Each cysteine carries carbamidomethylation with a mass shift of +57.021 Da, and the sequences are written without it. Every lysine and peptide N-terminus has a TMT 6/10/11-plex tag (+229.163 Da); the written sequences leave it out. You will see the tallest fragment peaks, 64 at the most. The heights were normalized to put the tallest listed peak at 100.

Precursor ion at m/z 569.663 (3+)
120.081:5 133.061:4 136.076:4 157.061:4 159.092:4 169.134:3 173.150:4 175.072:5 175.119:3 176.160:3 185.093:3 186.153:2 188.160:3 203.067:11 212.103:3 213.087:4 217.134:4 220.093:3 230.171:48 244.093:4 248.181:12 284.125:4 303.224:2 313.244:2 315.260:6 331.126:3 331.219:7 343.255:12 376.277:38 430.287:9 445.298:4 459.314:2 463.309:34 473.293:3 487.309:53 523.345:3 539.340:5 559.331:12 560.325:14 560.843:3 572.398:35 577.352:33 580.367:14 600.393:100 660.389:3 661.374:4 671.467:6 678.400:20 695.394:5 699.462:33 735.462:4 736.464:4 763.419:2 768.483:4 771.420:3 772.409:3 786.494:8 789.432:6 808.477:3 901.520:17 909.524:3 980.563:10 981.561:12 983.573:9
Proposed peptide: LSGIVSDQTNSK - 0.99
Modifications: only the fixed ones | Chemical formula: C67[13C]8H129N17[15N]2O25 | Calculated monoisotopic mass: 1705.9616 Da | Intensity explained: 74% | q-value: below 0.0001 | Source protein: DmX-like protein 2 (Dmxl2, Q8BPN8) | Protein positions: 1198-1209 | Organism: Mus musculus | Neutral mass: 1705.967 Da
Assignments: y(1) = 376.277; y(2) = 463.309; y(3) = 577.352; y(4) = 678.400; b(1) = 343.255; b(2) = 430.287; b(3) = 487.309; b(4) = 600.393; b(5) = 699.462; b(6) = 786.494; b(7) = 901.520; y(2)-H2O = 445.298; y(3)-NH3 = 560.325; y(4)-H2O = 660.389; y(4)-NH3 = 661.374; y(5)-NH3 = 789.432; b(6)-H2O = 768.483; a(1) = 315.260; a(3) = 459.314; a(4) = 572.398; a(5) = 671.467; internal SD-CO = 175.072; internal SD = 203.067; internal DQ = 244.093; internal SDQ = 331.126; tag ion = 230.171

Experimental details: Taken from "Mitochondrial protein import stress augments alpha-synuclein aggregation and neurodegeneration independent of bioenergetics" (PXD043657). The biological material was derived from Mus musculus. Sample details: material: spinal cord, Triton X-100 insoluble fraction; extract: 0.5% Triton X-100 insoluble fraction. Protein digestion was performed with trypsin. Source instrument: Orbitrap Fusion Lumos.